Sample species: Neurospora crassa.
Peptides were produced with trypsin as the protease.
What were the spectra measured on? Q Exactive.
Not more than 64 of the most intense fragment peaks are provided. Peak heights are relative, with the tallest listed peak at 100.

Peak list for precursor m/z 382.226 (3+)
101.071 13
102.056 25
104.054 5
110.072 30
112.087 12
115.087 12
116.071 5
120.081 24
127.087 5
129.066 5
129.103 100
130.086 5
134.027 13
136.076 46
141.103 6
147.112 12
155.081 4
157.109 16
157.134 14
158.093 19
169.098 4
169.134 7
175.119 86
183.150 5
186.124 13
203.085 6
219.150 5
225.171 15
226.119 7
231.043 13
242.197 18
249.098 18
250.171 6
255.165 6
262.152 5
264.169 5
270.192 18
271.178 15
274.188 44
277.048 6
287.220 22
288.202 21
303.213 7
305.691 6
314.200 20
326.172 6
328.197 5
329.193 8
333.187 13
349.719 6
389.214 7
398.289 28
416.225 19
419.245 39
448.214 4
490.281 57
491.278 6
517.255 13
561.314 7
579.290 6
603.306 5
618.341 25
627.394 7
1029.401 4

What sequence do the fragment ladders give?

For the precursor at m/z 382.226 in charge state 3+, the neutral mass is 1143.656 Da.

Starting from water plus a proton (19.018), the y series reads from the C-terminus:
y1 175.119: +156.101 = R
y2 288.202: +113.083 = L/I
y3 419.245: +131.043 = M
y4 490.281: +71.036 = A
y5 561.314: +71.033 = A
y6 618.341: +57.027 = G
Taking the last y ion from MH+ leaves 526.32 = a gap (residues unknown)

Beginning at a proton (1.007), read the b ions from the N-terminus:
b2 270.192: +269.185 = possibly L/I + R
b3 398.289: +128.097 = K

The complement of y 618.341 lies 129.04 from b 398.289: E

Putting the steps together: {269.185}KEGAAMLR. This is not a full sequence. L stands for leucine or isoleucine, which have the same mass.

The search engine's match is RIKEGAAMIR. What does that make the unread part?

269.185 = RI (calculated 269.185)
Its calculated mass is 1143.655 Da, and the precursor gives 1143.656.

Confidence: near certain, 99%
Explained peaks: E immonium = 102.056 | M immonium = 104.054 | R-NH3 immonium = 112.087 | b2-NH3++ = 127.087 | y1-H2O = 157.109 | y1-NH3 = 158.093 | y1 = 175.119 | a2 = 242.197 | b4-H2O++ = 255.165 | b4++ = 264.169 | b2 = 270.192 | y2-NH3 = 271.178 | y2 = 288.202 | b6++ = 328.197 | b3 = 398.289 | y3 = 419.245 | y4 = 490.281 | y5 = 561.314 | y6 = 618.341